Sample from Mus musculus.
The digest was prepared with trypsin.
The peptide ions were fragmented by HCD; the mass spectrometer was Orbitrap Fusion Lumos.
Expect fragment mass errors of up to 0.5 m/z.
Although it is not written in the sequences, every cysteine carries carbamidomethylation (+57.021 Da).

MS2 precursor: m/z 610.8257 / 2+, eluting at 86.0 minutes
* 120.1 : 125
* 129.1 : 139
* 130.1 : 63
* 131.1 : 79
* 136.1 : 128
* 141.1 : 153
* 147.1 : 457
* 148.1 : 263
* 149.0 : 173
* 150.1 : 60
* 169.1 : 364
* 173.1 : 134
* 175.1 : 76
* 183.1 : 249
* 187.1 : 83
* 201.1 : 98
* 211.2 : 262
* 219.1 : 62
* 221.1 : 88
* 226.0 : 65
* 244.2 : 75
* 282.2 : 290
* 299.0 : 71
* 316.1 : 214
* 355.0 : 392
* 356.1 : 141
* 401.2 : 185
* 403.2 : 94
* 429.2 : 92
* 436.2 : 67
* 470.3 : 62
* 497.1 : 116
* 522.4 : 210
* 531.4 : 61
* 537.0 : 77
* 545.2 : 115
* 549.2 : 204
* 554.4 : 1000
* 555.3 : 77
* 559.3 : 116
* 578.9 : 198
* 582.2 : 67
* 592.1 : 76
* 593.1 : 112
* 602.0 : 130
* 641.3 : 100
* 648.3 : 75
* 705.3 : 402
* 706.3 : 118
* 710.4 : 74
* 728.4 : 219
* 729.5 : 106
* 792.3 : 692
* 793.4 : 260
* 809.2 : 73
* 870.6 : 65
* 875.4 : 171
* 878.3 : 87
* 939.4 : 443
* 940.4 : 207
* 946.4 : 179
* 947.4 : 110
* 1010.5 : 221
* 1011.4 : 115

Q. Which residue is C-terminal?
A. Arginine (R)

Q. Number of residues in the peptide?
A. The peptide is 11 residues long.

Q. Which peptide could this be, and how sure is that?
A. LPAFSGVIM[Oxidation]NR
Match probability: 0.99
Could also be: nothing close

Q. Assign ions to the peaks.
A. y1+ (175.1), y3+ (436.2), y4+ (549.2), y5+ (648.3), y6+ (705.3), y7+ (792.3), y8+ (939.4), y8++ (470.3), y9+ (1010.5), y10++ (554.4), b2+ (211.2), b3+ (282.2), b4+ (429.2), a2+ (183.1), a4+ (401.2), p-H2O++ (602.0), F immonium (120.1), y6+ iso1 (706.3), y7+ iso1 (793.4), y8+ iso1 (940.4), y9+ iso1 (1011.4)

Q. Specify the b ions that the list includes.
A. b2, b3 and b4.

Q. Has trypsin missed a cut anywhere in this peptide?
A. No site was missed.

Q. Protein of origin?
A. SPOC domain-containing protein 1 (Spocd1, B1ASB6), residues 628 to 638.